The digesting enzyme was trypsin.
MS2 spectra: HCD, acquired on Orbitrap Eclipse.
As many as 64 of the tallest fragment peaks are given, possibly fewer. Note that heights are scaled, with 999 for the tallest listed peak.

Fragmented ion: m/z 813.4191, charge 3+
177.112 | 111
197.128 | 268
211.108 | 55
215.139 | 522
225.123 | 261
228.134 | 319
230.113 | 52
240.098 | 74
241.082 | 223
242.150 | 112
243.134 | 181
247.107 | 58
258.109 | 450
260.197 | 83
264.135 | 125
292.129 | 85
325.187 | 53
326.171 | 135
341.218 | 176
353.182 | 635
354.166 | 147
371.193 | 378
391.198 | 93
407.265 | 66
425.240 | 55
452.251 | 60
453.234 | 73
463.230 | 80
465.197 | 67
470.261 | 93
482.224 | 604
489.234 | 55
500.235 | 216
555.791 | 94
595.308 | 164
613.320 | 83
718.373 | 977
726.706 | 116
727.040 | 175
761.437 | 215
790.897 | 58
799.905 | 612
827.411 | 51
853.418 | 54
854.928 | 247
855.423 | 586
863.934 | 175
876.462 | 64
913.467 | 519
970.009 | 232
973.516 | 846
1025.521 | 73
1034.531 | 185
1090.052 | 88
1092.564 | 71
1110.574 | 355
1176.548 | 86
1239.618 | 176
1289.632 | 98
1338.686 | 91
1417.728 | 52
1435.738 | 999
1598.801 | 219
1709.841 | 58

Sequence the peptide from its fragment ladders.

A neutral mass of 2437.235 Da follows from the precursor at m/z 813.4191 with charge 3+.

y ladder, starting at 19.018 for water plus a proton, read from the C-terminus:
y2 260.197: +241.179 = perhaps K + L/I (order unknown)
y3 407.265: +147.068 = F
y4 761.437: +354.172 = K(+226.08)
y5 876.462: +115.025 = D
y6 973.516: +97.054 = P
y7 1110.574: +137.058 = H
y8 1239.618: +129.044 = E
y9 1338.686: +99.068 = V
y10 1435.738: +97.052 = P
y11 1598.801: +163.063 = Y
Remaining mass between the last y ion and MH+: 839.44 = a gap (residues unknown)

b ladder as read from the N-terminus, with a proton (1.007) as the base:
b2 243.134: +242.127 = perhaps E + L/I, or K + N (order unknown)
b3 371.193: +128.059 = Q
b4 500.235: +129.042 = E
b5 613.320: +113.085 = L/I

Between the cleavages of b 613.320 and y 1598.801, by the precursor mass: 227.13 = perhaps A + R, or L/I + N, or Q + V (order unknown)

So far the sequence reads [242.127 Da]QEL[227.13 Da]YPVEHPDK(+226.08)F[241.179 Da], with masses in place of the unread parts. Each L may be isoleucine.

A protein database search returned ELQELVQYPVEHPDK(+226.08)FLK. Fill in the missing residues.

242.127 Da is EL, whose residues add up to 242.127.
227.13 Da is VQ, whose residues add up to 227.127.
241.179 Da is LK, whose residues add up to 241.179.
Calculated mass 2437.235 Da; observed 2437.235 Da.

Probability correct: 90%
Explained peaks: 260.20 -> y2 | 407.27 -> y3 | 761.44 -> y4 | 876.46 -> y5 | 973.52 -> y6 | 1110.57 -> y7 | 555.79 -> y7++ | 1239.62 -> y8 | 1338.69 -> y9 | 1435.74 -> y10 | 718.37 -> y10++ | 1598.80 -> y11 | 799.91 -> y11++ | 863.93 -> y12++ | 913.47 -> y13++ | 970.01 -> y14++ | 1034.53 -> y15++ | 243.13 -> b2 | 371.19 -> b3 | 500.24 -> b4 | 613.32 -> b5 | 1092.56 -> y7-H2O | 1417.73 -> y10-H2O | 790.90 -> y11-H2O++ | 1709.84 -> y12-NH3 | 854.93 -> y12-H2O++ | 855.42 -> y12-NH3++ | 1025.52 -> y15-H2O++ | 1090.05 -> y16-NH3++ | 225.12 -> b2-H2O | 353.18 -> b3-H2O | 354.17 -> b3-NH3 | 482.22 -> b4-H2O | 595.31 -> b5-H2O | 215.14 -> a2 | 197.13 -> internal-PV | 228.13 -> internal-VQ | 230.11 -> internal-QE-CO | 240.10 -> internal-QE-H2O | 242.15 -> internal-LQ | 258.11 -> internal-QE | 264.14 -> internal-QY-CO | 292.13 -> internal-QY | 326.17 -> internal-PVE | 341.22 -> internal-LVQ | 391.20 -> internal-VQY | 463.23 -> internal-PVEH | 470.26 -> internal-QELV | 489.23 -> internal-YPVE | 827.41 -> internal-PDK(+226.08)FL